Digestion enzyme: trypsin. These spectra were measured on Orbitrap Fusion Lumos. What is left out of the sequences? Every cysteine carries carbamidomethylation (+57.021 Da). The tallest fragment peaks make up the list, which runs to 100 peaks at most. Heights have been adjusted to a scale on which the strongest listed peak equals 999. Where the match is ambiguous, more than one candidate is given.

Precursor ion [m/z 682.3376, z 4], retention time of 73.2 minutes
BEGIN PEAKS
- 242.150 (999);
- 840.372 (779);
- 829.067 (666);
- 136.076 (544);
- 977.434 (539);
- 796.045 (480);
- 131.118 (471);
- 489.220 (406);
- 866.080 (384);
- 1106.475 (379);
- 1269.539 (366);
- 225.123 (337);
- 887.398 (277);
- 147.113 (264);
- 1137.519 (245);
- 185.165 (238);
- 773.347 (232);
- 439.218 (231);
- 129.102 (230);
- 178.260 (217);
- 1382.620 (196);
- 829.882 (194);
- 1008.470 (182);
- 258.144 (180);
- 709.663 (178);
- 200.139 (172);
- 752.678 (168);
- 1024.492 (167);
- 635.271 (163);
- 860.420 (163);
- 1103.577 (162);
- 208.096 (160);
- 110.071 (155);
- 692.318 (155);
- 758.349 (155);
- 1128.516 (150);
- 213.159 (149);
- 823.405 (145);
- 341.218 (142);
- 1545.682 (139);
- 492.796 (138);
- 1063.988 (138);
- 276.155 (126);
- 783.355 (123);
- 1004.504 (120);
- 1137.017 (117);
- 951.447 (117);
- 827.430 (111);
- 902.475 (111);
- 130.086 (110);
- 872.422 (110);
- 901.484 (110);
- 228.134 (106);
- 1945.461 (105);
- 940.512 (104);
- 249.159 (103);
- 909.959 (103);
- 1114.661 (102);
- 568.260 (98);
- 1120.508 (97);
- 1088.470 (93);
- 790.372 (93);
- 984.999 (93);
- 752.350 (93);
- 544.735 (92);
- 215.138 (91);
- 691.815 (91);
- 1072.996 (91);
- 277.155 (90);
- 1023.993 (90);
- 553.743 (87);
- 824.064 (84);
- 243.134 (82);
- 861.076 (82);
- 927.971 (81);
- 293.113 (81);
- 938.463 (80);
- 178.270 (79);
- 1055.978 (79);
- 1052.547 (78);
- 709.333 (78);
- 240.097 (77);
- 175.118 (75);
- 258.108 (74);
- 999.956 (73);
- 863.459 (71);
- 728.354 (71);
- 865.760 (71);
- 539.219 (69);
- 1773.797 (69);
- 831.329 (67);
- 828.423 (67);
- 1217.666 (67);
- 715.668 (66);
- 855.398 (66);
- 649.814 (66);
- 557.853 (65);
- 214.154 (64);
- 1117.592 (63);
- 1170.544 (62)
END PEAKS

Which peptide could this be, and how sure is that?
LQVLEQNKDIYLYEHGSQEYEK (prob. 99%)

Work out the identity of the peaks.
{"imm H": 110.071, "y1-H2O": 129.102, "y1-NH3": 130.086, "imm Y": 136.076, "y1": 147.113, "internal-VL-CO": 185.165, "internal-QV-CO": 200.139, "internal-VL": 213.159, "a2": 214.154, "internal-LE-CO": 215.138, "b2-NH3": 225.123, "internal-QV": 228.134, "internal-EQ-H2O": 240.097, "b2": 242.150, "internal-LE": 243.134, "internal-IY-CO": 249.159, "internal-EQ": 258.108, "y2-H2O": 258.144, "y2": 276.155, "internal-IY": 277.155, "internal-YE": 293.113, "b3": 341.218, "y3": 439.218, "y8^2+": 489.220, "y9-H2O^2+": 544.735, "y9^2+": 553.743, "y4": 568.260, "y10^2+": 635.271, "y11^2+": 691.815, "y18^3+": 758.349, "y12^2+": 773.347, "y6": 783.355, "y19^3+": 796.045, "y20^3+": 829.067, "y13^2+": 829.882, "y7": 840.372, "y14^2+": 887.398, "y15^2+": 951.447, "y8": 977.434, "y16-NH3^2+": 999.956, "y16^2+": 1008.470, "y17-NH3^2+": 1063.988, "y9-H2O": 1088.470, "y9": 1106.475, "y18-NH3^2+": 1128.516, "y18^2+": 1137.017, "y18^2+ 13C": 1137.519, "y10": 1269.539, "y11": 1382.620, "y12": 1545.682, "y14": 1773.797}

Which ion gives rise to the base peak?
The peak at m/z 242.150 is b2: the first 2 residues (LQ), charge 1+.